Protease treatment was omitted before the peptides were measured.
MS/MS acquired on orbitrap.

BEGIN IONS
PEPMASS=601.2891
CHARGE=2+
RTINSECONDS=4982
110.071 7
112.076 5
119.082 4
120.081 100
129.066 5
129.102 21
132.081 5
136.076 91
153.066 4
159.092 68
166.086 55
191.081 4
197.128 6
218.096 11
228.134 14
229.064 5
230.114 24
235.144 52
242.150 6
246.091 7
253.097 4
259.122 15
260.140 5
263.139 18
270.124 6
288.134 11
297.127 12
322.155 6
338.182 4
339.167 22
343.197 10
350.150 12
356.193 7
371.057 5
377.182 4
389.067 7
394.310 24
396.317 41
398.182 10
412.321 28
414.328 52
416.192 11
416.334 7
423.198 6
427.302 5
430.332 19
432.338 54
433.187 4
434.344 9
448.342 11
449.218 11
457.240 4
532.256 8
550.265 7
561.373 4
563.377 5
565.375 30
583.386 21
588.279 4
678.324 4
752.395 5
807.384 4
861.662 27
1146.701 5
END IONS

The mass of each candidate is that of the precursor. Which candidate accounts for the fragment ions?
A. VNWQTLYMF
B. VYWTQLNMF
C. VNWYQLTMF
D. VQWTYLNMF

B
b and y ions that find a matching peak: 2 for A, 6 for B, 3 for C and 4 for D.

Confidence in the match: firm, 99%
Annotated peaks:
166.086	y1
297.127	y2
263.139	b2
449.218	b3
550.265	b4
678.324	b5
532.256	b4-H2O
235.144	a2
218.096	internal-NM-CO
228.134	internal-LN
230.114	internal-TQ
242.150	internal-QL
246.091	internal-NM
260.140	internal-WT-CO
270.124	internal-WT-H2O
288.134	internal-WT
322.155	internal-YW-CO
343.197	internal-TQL
350.150	internal-YW
356.193	internal-QLN
398.182	internal-WTQ-H2O
416.192	internal-WTQ
457.240	internal-TQLN
120.081	immonium F
136.076	immonium Y
159.092	immonium W